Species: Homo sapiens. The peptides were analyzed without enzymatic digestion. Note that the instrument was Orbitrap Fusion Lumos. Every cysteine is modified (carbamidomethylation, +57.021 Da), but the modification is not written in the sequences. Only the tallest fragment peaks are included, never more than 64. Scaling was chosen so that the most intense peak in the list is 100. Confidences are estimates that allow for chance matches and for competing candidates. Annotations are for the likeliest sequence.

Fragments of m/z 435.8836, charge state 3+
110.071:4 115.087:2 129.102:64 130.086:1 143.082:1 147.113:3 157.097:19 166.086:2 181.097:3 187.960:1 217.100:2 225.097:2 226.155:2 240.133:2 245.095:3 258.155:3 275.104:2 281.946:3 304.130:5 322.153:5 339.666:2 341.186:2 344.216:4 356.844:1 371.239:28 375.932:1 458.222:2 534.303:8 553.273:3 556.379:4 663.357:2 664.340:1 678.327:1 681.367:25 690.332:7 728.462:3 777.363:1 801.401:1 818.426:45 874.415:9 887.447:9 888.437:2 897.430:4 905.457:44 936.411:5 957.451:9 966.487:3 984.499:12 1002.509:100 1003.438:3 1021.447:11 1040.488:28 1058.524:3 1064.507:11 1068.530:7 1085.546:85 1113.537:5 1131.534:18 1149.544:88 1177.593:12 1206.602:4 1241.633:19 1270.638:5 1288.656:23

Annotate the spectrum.
147.113 (y1 +K) | 534.303 (y5) | 681.367 (y6 +F) | 341.186 (y6(2+)) | 818.426 (y7 +H) | 905.457 (y8 +S) | 1002.509 (y9 +P) | 1149.544 (y10 +M[Oxidation]) | 157.097 (b2 +GV) | 304.130 (b3 +M[Oxidation]) | 130.086 (y1-17) | 663.357 (y6-18) | 664.340 (y6-17) | 801.401 (y7-17) | 887.447 (y8-18) | 888.437 (y8-17) | 984.499 (y9-18) | 1085.546 (y10-64) | 1131.534 (y10-18) | 240.133 (b3-64) | 129.102 (a2) | 217.100 (int M[Oxidation]P-28) | 225.097 (int SH) | 245.095 (int M[Oxidation]P) | 322.153 (int PSH) | 110.071 (H immonium)

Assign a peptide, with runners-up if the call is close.
GVM[Oxidation]PSHFSRGSK [very strong]